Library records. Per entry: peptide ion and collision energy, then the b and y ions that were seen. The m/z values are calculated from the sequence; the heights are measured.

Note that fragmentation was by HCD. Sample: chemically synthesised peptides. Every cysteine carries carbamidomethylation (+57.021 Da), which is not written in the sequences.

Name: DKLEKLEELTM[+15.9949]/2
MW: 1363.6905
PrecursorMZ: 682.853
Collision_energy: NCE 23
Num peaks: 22
166.053 87 y1
244.129 27 b2
267.101 100 y2
357.213 15 b3
380.185 22 y3
486.256 18 b4
493.264 2 b8²⁺
509.228 17 y4
549.806 5 b9²⁺
600.330 40 b10²⁺
614.351 14 b5
625.339 24 y10²⁺
638.270 12 y5
727.435 17 b6
751.354 10 y6
856.477 25 b7
879.449 17 y7
985.520 18 b8
1008.492 19 y8
1098.604 48 b9
1121.576 28 y9
1199.652 37 b10

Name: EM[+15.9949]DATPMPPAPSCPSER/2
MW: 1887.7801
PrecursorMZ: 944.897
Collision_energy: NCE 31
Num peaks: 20
175.119 3 y1
277.085 4 b2
392.112 5 b3
463.149 7 b4
488.246 8 y4
500.729 2 y9²⁺
549.256 54 y10²⁺
564.197 9 b5
648.277 2 y5
661.250 2 b6
713.826 2 y13²⁺
792.290 6 b7
832.362 34 y7
903.399 4 y8
1000.452 13 y9
1057.433 2 b10
1097.504 100 y10
1228.545 4 y11
1325.598 68 y12
1426.645 5 y13

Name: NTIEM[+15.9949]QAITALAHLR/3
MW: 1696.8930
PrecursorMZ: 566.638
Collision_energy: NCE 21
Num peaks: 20
175.119 2 y1
216.098 37 b2
288.203 2 y2
329.182 8 b3
391.238 5 y7²⁺
425.262 3 y3
447.780 2 y8²⁺
458.225 3 b4
483.298 3 y9²⁺
496.299 8 y4
547.327 4 y10²⁺
609.383 5 y5
620.845 16 y11²⁺
680.420 5 y6
685.366 87 y12²⁺
741.909 100 y13²⁺
781.468 16 y7
792.432 2 y14²⁺
804.356 4 b7
894.552 3 y8

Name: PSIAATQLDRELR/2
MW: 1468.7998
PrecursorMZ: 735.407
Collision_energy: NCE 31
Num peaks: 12
175.119 46 y1
185.092 23 b2
288.203 100 y2
298.176 15 b3
369.213 15 b4
417.246 8 y3
440.250 8 b5
573.347 62 y4
643.365 8 y11²⁺
897.468 23 b9
1182.611 38 b11
1295.695 15 b12